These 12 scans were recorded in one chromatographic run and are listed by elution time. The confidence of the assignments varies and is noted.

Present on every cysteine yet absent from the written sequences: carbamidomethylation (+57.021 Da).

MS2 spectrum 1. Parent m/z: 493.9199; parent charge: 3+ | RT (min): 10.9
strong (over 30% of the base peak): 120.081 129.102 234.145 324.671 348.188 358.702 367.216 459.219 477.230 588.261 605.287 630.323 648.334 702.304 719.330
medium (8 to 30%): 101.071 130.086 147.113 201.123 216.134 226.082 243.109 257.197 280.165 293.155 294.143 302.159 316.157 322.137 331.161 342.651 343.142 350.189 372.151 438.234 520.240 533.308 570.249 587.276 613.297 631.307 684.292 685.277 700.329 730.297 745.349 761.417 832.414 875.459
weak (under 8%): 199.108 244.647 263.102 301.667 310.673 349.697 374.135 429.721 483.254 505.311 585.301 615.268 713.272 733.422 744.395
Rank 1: KKEFDINQQ(+0.98)NSK
P(correct): 0.95
Chemical formula: C63H102N18O23 | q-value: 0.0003
Peak identities:
m/z 101.071: Imm-Q
m/z 120.081: Imm-F
m/z 129.102: b2²⁺
m/z 130.086: y1-NH3
m/z 147.113: y1
m/z 216.134: y2-H2O
m/z 234.145: y2
m/z 243.109: internal-NQ
m/z 257.197: b2
m/z 263.102: internal-FD
m/z 294.143: y5-H2O²⁺
m/z 316.157: b5-NH3²⁺
m/z 324.671: b5²⁺
m/z 331.161: y3-NH3
m/z 348.188: y3
m/z 372.151: internal-NQQ(+0.98)
m/z 429.721: b7-NH3²⁺
m/z 438.234: b7²⁺
m/z 459.219: y4-H2O
m/z 477.230: y4
m/z 505.311: a4
m/z 520.240: internal-KEFD
m/z 533.308: b4
m/z 587.276: y5-H2O
m/z 588.261: y5-NH3
m/z 605.287: y5
m/z 630.323: b5-H2O
m/z 631.307: b5-NH3
m/z 648.334: b5
m/z 702.304: y6-NH3
m/z 719.330: y6
m/z 733.422: a6
m/z 744.395: b6-NH3
m/z 761.417: b6
m/z 832.414: y7
m/z 875.459: b7

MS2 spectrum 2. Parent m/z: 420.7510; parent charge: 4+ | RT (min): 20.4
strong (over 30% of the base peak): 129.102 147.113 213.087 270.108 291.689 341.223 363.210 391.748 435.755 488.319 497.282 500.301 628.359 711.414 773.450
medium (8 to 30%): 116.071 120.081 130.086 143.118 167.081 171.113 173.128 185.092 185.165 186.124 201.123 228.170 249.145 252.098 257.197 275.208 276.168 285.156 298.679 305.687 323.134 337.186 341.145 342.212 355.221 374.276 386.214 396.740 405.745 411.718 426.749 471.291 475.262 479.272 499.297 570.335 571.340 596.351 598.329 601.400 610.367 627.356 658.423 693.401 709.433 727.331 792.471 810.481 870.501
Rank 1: RKPDIVTPN(+0.98)GLNVKK
P(correct): 0.99
Chemical formula: C74H130N22O22 | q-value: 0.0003
Peak identities:
m/z 129.102: y1-H2O
m/z 130.086: y1-NH3
m/z 147.113: y1
m/z 249.145: b4²⁺
m/z 257.197: y2-H2O
m/z 270.108: internal-PN(+0.98)G
m/z 275.208: y2
m/z 285.156: internal-GLN
m/z 305.687: b5²⁺
m/z 342.212: internal-NVK
m/z 355.221: b6²⁺
m/z 374.276: y3
m/z 396.740: b7-H2O²⁺
m/z 405.745: b7²⁺
m/z 435.755: y8²⁺
m/z 471.291: y4-NH3
m/z 479.272: b4-H2O
m/z 488.319: y4
m/z 497.282: b4
m/z 601.400: y5
m/z 610.367: b5
m/z 658.423: y6
m/z 709.433: b6
m/z 773.450: y7
m/z 792.471: b7-H2O
m/z 810.481: b7
m/z 870.501: y8

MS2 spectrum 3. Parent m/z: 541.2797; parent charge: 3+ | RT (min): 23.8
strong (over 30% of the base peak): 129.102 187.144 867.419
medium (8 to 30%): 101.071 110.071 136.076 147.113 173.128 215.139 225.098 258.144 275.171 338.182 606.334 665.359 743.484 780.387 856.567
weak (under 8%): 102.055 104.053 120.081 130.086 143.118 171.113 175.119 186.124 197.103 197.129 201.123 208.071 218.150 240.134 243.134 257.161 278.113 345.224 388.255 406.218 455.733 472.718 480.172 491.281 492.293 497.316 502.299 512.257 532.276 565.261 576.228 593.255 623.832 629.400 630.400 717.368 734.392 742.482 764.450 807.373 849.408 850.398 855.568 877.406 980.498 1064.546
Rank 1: GKEKPTDMQNFGLR with an M+1 precursor
P(correct): 0.85
Chemical formula: C69H113N21O22S | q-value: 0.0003
Peak identities:
m/z 101.071: Imm-Q
m/z 102.055: Imm-E
m/z 104.053: Imm-M
m/z 120.081: Imm-F
m/z 175.119: y1
m/z 186.124: b2
m/z 345.224: y3
m/z 492.293: y4
m/z 606.334: y5
m/z 717.368: y6-NH3
m/z 734.392: y6

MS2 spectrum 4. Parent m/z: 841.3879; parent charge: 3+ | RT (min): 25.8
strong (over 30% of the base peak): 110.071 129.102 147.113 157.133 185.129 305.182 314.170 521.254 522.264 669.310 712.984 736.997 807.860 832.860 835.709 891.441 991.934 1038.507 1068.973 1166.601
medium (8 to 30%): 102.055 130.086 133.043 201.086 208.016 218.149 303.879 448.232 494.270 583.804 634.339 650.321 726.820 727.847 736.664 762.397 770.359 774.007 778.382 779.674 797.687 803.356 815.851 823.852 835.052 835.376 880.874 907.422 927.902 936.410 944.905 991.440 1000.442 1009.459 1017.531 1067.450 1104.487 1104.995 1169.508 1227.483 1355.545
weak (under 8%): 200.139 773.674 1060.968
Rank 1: LAEAHQQECCQKFEQLSESAK with an M+1 precursor
P(correct): 0.99
Chemical formula: C104H165N31O38S2 | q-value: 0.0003
Peak identities:
m/z 102.055: Imm-E
m/z 110.071: Imm-H
m/z 129.102: y1-H2O
m/z 130.086: y1-NH3
m/z 133.043: Imm-C(cam)
m/z 147.113: y1
m/z 157.133: a2
m/z 185.129: b2
m/z 200.139: y2-H2O
m/z 201.086: internal-AE
m/z 218.149: y2
m/z 305.182: y3
m/z 314.170: b3
m/z 494.270: a5
m/z 521.254: y5
m/z 522.264: b5
m/z 583.804: y10²⁺
m/z 634.339: y6
m/z 650.321: b6
m/z 727.847: y12²⁺
m/z 736.664: y18³⁺
m/z 736.997: y18³⁺+i
m/z 762.397: y7
m/z 778.382: b7
m/z 779.674: y19³⁺
m/z 803.356: y20³⁺
m/z 807.860: y13²⁺
m/z 815.851: b13²⁺
m/z 835.052: p-H2O³⁺
m/z 835.376: p-NH3³⁺
m/z 835.709: p-NH3³⁺+i
m/z 891.441: y8
m/z 907.422: b8
m/z 927.902: y15-NH3²⁺
m/z 936.410: y15²⁺
m/z 991.440: y16-H2O²⁺
m/z 991.934: b16-H2O²⁺
m/z 1000.442: y16²⁺
m/z 1038.507: y9
m/z 1067.450: b9
m/z 1068.973: y17²⁺
m/z 1104.487: y18²⁺
m/z 1104.995: y18²⁺+i
m/z 1166.601: y10
m/z 1227.483: b10
m/z 1355.545: b11

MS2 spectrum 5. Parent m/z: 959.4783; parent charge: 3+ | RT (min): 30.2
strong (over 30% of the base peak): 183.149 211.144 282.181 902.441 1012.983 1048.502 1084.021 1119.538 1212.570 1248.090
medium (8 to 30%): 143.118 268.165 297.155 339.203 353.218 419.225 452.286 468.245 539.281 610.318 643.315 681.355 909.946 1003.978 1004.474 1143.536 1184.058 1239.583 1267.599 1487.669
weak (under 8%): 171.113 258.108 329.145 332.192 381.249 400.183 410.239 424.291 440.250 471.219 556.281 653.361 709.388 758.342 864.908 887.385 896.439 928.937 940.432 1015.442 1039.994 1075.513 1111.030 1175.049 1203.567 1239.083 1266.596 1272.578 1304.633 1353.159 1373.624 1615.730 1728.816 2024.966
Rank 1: AVPLAGEAAAPAQLQNTEKQEDSHSGQK with an M+1 precursor
P(correct): 0.99
Chemical formula: C120H195N37O45 | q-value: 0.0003
Peak identities:
m/z 143.118: a2
m/z 171.113: b2
m/z 183.149: internal-PL-CO
m/z 211.144: internal-PL
m/z 258.108: internal-QE
m/z 268.165: b3
m/z 282.181: internal-PLA
m/z 297.155: internal-PAQ
m/z 329.145: internal-AGEA
m/z 332.192: y3
m/z 339.203: internal-PLAG
m/z 381.249: b4
m/z 410.239: internal-PAQL
m/z 419.225: y4
m/z 424.291: a5
m/z 452.286: b5
m/z 468.245: internal-PLAGE
m/z 539.281: internal-PLAGEA
m/z 556.281: y5
m/z 643.315: y6
m/z 709.388: b8
m/z 758.342: y7
m/z 864.908: y15²⁺
m/z 887.385: y8
m/z 902.441: y26³⁺
m/z 928.937: y16²⁺
m/z 1003.978: y18-H2O²⁺
m/z 1004.474: y18-NH3²⁺
m/z 1012.983: y18²⁺
m/z 1015.442: y9
m/z 1039.994: y19-NH3²⁺
m/z 1048.502: y19²⁺
m/z 1075.513: y20-NH3²⁺
m/z 1084.021: y20²⁺
m/z 1111.030: y21-NH3²⁺
m/z 1119.538: y21²⁺
m/z 1143.536: y10
m/z 1175.049: y22-H2O²⁺
m/z 1184.058: y22²⁺
m/z 1203.567: y23-H2O²⁺
m/z 1212.570: y23²⁺
m/z 1239.083: y24-H2O²⁺
m/z 1239.583: y24-NH3²⁺
m/z 1248.090: y24²⁺
m/z 1272.578: y11
m/z 1304.633: y25²⁺
m/z 1353.159: y26²⁺
m/z 1373.624: y12
m/z 1487.669: y13
m/z 1615.730: y14
m/z 1728.816: y15
m/z 2024.966: y18

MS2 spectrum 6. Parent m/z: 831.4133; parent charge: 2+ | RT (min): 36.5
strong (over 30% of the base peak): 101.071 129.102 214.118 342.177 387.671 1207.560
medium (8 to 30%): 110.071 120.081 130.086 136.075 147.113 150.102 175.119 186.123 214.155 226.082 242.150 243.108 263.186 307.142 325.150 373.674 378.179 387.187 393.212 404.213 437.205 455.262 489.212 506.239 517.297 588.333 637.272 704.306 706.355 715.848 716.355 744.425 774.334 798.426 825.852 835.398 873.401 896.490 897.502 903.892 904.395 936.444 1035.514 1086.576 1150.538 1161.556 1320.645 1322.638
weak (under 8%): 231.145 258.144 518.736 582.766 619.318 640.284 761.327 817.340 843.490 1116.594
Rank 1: VNQIGS(+27.99)VTESIQACK
P(correct): 0.45
Next best: VNQIGS(+27.99)VTESLQACK, probability 0.45
Peak identities for the leading candidate:
m/z 101.071: Imm-Q
m/z 129.102: y1-H2O
m/z 130.086: y1-NH3
m/z 147.113: y1
m/z 186.123: a2
m/z 214.118: b2
m/z 214.155: internal-QI-CO
m/z 242.150: internal-QI
m/z 243.108: internal-NQ
m/z 307.142: y2
m/z 325.150: b3-NH3
m/z 342.177: b3
m/z 378.179: y3
m/z 455.262: b4
m/z 489.212: y4-NH3
m/z 506.239: y4
m/z 619.318: y5
m/z 706.355: y6
m/z 715.848: y13-H2O²⁺
m/z 716.355: y13-H2O²⁺+i
m/z 835.398: y7
m/z 936.444: y8
m/z 1035.514: y9
m/z 1150.538: y10
m/z 1207.560: y11
m/z 1320.645: y12

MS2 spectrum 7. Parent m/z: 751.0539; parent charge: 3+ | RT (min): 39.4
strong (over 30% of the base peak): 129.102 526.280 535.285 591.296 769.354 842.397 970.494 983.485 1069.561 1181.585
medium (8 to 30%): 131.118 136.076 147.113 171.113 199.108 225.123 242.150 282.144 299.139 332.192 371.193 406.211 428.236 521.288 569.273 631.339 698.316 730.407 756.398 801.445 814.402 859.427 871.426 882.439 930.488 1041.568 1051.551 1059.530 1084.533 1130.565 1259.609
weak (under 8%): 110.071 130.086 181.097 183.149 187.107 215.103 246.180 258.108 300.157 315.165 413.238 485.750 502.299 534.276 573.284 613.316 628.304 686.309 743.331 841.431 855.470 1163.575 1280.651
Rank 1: VDAERDGVKVPTTLAEYCVK with an M+1 precursor
P(correct): 0.99
Chemical formula: C97H160N26O33S | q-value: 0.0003
Peak identities:
m/z 129.102: y1-H2O
m/z 130.086: y1-NH3
m/z 136.076: Imm-Y
m/z 147.113: y1
m/z 171.113: internal-PT-CO
m/z 181.097: internal-PT-H2O
m/z 187.107: a2
m/z 199.108: internal-PT
m/z 215.103: b2
m/z 246.180: y2
m/z 282.144: internal-PTT-H2O
m/z 300.157: internal-PTT
m/z 406.211: y3
m/z 413.238: internal-PTTL
m/z 485.750: b9²⁺
m/z 526.280: b10-H2O²⁺
m/z 535.285: b10²⁺
m/z 569.273: y4
m/z 591.296: y10²⁺
m/z 613.316: internal-PTTLAE
m/z 686.309: b6
m/z 698.316: y5
m/z 743.331: b7
m/z 769.354: y6
m/z 814.402: a8
m/z 842.397: b8
m/z 882.439: y7
m/z 970.494: b9
m/z 983.485: y8
m/z 1041.568: a10
m/z 1051.551: b10-H2O
m/z 1069.561: b10
m/z 1084.533: y9
m/z 1163.575: y10-H2O
m/z 1181.585: y10
m/z 1280.651: y11

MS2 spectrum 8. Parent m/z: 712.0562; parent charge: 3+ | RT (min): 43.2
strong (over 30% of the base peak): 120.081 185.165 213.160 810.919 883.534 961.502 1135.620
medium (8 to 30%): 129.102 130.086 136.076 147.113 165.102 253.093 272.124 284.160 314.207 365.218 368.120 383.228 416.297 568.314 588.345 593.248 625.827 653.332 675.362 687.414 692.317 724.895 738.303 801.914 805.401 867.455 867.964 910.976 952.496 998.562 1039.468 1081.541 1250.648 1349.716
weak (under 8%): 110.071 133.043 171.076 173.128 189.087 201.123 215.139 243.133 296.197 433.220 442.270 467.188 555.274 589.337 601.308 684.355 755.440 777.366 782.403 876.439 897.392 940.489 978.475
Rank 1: LVTSIGDVVN(+0.98)HDPVVGDRLK
P(correct): 0.99
Chemical formula: C93H156N26O31 | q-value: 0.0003
Peak identities:
m/z 110.071: Imm-H
m/z 129.102: y1-H2O
m/z 130.086: y1-NH3
m/z 147.113: y1
m/z 171.076: internal-TS-H2O
m/z 173.128: internal-VT-CO
m/z 185.165: a2
m/z 189.087: internal-TS
m/z 201.123: internal-VT
m/z 213.160: b2
m/z 253.093: internal-N(+0.98)H
m/z 272.124: internal-GDV
m/z 296.197: b3-H2O
m/z 314.207: b3
m/z 368.120: internal-N(+0.98)HD
m/z 383.228: b4-H2O
m/z 416.297: y3
m/z 442.270: y8²⁺
m/z 467.188: internal-VN(+0.98)HD
m/z 568.314: y10²⁺
m/z 588.345: y5
m/z 625.827: y11²⁺
m/z 675.362: y12²⁺
m/z 687.414: y6
m/z 724.895: y13²⁺
m/z 782.403: y14²⁺
m/z 801.914: y15-H2O²⁺
m/z 810.919: y15²⁺
m/z 867.455: y16²⁺
m/z 867.964: y16²⁺+i
m/z 883.534: y8
m/z 910.976: y17²⁺
m/z 952.496: y18-H2O²⁺
m/z 961.502: y18²⁺
m/z 998.562: y9
m/z 1135.620: y10
m/z 1250.648: y11
m/z 1349.716: y12

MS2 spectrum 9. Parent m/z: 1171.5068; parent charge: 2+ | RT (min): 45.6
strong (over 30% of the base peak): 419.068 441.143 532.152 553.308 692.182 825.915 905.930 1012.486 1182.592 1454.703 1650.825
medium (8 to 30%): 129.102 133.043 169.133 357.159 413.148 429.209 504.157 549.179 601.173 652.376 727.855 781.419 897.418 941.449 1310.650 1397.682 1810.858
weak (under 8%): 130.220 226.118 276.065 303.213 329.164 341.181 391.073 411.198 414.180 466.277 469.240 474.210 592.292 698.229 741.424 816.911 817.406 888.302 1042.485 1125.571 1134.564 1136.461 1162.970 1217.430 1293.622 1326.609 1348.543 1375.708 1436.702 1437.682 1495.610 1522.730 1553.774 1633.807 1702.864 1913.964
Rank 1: no reliable match

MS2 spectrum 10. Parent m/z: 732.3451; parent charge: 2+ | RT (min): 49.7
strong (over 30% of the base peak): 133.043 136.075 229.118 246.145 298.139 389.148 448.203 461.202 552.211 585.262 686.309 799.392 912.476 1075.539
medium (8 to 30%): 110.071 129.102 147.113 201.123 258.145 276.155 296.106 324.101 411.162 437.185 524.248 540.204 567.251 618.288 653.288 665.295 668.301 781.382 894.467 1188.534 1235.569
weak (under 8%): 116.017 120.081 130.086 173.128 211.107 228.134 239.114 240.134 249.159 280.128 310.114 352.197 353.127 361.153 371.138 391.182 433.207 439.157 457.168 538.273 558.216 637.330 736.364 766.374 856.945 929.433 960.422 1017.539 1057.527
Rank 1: (+27.99)-SLCYIITHGDEK
P(correct): 0.55
Next best: S(+27.99)LCYIITHGDEK, probability 0.35
Peak identities for the leading candidate:
m/z 110.071: Imm-H
m/z 129.102: y1-H2O
m/z 130.086: y1-NH3
m/z 133.043: Imm-C(cam)
m/z 136.075: Imm-Y
m/z 147.113: y1
m/z 201.123: a2
m/z 211.107: b2-H2O
m/z 229.118: b2
m/z 239.114: internal-TH
m/z 258.145: y2-H2O
m/z 276.155: y2
m/z 296.106: internal-CY-CO
m/z 310.114: internal-HGD
m/z 324.101: internal-CY
m/z 352.197: internal-ITH
m/z 361.153: a3
m/z 371.138: b3-H2O
m/z 389.148: b3
m/z 391.182: y3
m/z 411.162: internal-THGD
m/z 437.185: internal-LCY
m/z 439.157: internal-HGDE
m/z 448.203: y4
m/z 538.273: y9²⁺
m/z 552.211: b4
m/z 567.251: y5-H2O
m/z 585.262: y5
m/z 618.288: y10²⁺
m/z 665.295: b5
m/z 668.301: y6-H2O
m/z 686.309: y6
m/z 781.382: y7-H2O
m/z 799.392: y7
m/z 894.467: y8-H2O
m/z 912.476: y8
m/z 1057.527: y9-H2O
m/z 1075.539: y9
m/z 1188.534: b10
m/z 1235.569: y10

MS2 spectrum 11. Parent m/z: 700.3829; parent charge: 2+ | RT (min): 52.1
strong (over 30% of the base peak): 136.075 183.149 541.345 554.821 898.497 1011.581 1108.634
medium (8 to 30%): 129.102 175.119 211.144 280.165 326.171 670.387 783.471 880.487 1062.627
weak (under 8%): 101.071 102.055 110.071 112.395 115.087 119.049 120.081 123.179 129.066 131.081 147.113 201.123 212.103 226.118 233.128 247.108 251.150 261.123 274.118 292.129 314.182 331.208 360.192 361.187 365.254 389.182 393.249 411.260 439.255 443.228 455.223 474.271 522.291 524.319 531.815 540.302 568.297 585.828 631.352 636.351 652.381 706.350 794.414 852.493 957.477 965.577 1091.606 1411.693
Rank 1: GAYPLS(+27.99)IEPIGVR
P(correct): 0.90
Chemical formula: C64H102N16O19 | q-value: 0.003
Peak identities:
m/z 101.071: a2
m/z 102.055: Imm-E
m/z 129.066: b2
m/z 136.075: Imm-Y
m/z 175.119: y1
m/z 183.149: internal-PL-CO
m/z 211.144: internal-PL
m/z 233.128: internal-YP-CO
m/z 261.123: internal-YP
m/z 274.118: b3-H2O
m/z 292.129: b3
m/z 314.182: y3-NH3
m/z 326.171: internal-PLS(+27.99)
m/z 331.208: y3
m/z 361.187: a4
m/z 389.182: b4
m/z 439.255: internal-PLS(+27.99)I
m/z 524.319: y5-NH3
m/z 541.345: y5
m/z 554.821: y10²⁺
m/z 568.297: internal-PLS(+27.99)IE
m/z 636.351: y11²⁺
m/z 652.381: y6-H2O
m/z 670.387: y6
m/z 783.471: y7
m/z 880.487: y8-H2O
m/z 898.497: y8
m/z 1011.581: y9
m/z 1091.606: y10-NH3
m/z 1108.634: y10

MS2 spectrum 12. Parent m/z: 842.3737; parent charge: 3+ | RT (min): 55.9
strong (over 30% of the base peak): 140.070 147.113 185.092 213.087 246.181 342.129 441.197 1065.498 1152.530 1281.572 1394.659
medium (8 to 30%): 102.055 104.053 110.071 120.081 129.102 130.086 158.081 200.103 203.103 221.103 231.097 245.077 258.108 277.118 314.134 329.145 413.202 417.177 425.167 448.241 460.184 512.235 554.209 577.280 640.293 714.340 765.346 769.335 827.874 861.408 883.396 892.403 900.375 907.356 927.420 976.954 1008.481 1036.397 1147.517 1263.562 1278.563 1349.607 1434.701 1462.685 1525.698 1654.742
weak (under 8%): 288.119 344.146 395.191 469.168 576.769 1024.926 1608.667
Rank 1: ETPDEVAQEMIESGFFHESDVK with an M+1 precursor
P(correct): 0.90
Chemical formula: C109H162N26O41S | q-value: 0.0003
Peak identities:
m/z 102.055: a1
m/z 104.053: Imm-M
m/z 110.071: Imm-H
m/z 120.081: Imm-F
m/z 129.102: y1-H2O
m/z 130.086: y1-NH3
m/z 147.113: y1
m/z 200.103: internal-AQ
m/z 203.103: a2
m/z 213.087: b2-H2O
m/z 231.097: b2
m/z 245.077: internal-DE
m/z 246.181: y2
m/z 258.108: internal-QE
m/z 314.134: internal-TPD
m/z 329.145: internal-AQE
m/z 342.129: internal-PDE
m/z 344.146: internal-DEV
m/z 425.167: b4-H2O
m/z 441.197: internal-PDEV
m/z 448.241: y4
m/z 460.184: internal-AQEM
m/z 469.168: internal-HESD
m/z 512.235: internal-PDEVA
m/z 554.209: b5-H2O
m/z 576.769: y10²⁺
m/z 577.280: y5
m/z 640.293: internal-PDEVAQ
m/z 714.340: y6
m/z 765.346: y20³⁺
m/z 827.874: y14²⁺
m/z 861.408: y7
m/z 883.396: y15-NH3²⁺
m/z 927.420: y16²⁺
m/z 976.954: y17²⁺
m/z 1008.481: y8
m/z 1065.498: y9
m/z 1147.517: y20²⁺
m/z 1152.530: y10
m/z 1263.562: y11-H2O
m/z 1281.572: y11
m/z 1394.659: y12
m/z 1525.698: y13
m/z 1654.742: y14

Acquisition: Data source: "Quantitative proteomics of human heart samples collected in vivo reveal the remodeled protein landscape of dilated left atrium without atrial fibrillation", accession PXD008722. Sample: Homo sapiens. Recorded for this sample: material: right atrium biopsy; clinical group: mitral valve regurgitation; fraction: 1. For digestion, trypsin was used. Note that the data were acquired on Q Exactive with HCD fragmentation.